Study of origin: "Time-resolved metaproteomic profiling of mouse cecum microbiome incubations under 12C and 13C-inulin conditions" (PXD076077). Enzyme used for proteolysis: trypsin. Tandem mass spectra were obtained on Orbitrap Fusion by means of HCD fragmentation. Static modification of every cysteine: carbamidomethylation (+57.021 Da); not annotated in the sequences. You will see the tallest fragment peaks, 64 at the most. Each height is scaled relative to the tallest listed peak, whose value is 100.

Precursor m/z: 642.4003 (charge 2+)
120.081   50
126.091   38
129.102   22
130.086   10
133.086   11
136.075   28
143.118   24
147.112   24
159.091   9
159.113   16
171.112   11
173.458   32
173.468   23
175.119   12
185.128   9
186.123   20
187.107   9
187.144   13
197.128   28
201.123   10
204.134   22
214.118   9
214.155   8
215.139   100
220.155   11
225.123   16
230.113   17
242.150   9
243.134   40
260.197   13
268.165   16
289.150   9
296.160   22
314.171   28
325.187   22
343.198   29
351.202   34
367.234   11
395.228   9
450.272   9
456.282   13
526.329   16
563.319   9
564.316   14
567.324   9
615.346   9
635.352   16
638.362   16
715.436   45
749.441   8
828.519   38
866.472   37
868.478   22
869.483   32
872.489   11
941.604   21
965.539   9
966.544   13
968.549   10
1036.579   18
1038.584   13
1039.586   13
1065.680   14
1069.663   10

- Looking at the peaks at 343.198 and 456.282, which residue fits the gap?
  The gap amounts to 113.084; the matching residue is leucine or isoleucine (L/I) at residue mass 113.084.

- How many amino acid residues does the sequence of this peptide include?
  12 residues long.

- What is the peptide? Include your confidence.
  ITQIIGAVLDIK, probability 0.99

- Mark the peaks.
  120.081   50 n/a
126.091   38 n/a
129.102   22 y1-H2O
130.086   10 y1-NH3
133.086   11 n/a
136.075   28 n/a
143.118   24 n/a
147.112   24 y1
159.091   9 n/a
159.113   16 n/a
171.112   11 n/a
173.458   32 n/a
173.468   23 n/a
175.119   12 n/a
185.128   9 n/a
186.123   20 n/a
187.107   9 n/a
187.144   13 a2
197.128   28 b2-H2O
201.123   10 n/a
204.134   22 n/a
214.118   9 n/a
214.155   8 n/a
215.139   100 b2
220.155   11 n/a
225.123   16 n/a
230.113   17 n/a
242.150   9 internal-IGA
243.134   40 n/a
260.197   13 y2
268.165   16 n/a
289.150   9 n/a
296.160   22 n/a
314.171   28 n/a
325.187   22 b3-H2O
343.198   29 b3
351.202   34 n/a
367.234   11 n/a
395.228   9 n/a
450.272   9 n/a
456.282   13 b4
526.329   16 y10-H2O++
563.319   9 n/a
564.316   14 n/a
567.324   9 n/a
615.346   9 n/a
635.352   16 n/a
638.362   16 n/a
715.436   45 y7
749.441   8 n/a
828.519   38 y8
866.472   37 n/a
868.478   22 n/a
869.483   32 n/a
872.489   11 n/a
941.604   21 y9
965.539   9 n/a
966.544   13 n/a
968.549   10 n/a
1036.579   18 n/a
1038.584   13 n/a
1039.586   13 n/a
1065.680   14 n/a
1069.663   10 y10

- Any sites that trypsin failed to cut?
  No site was missed.

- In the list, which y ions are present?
  y1, y2, y7, y8, y9 and y10.

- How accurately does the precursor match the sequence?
  Calculation gives m/z 642.4003, hence an error of 0.0 ppm.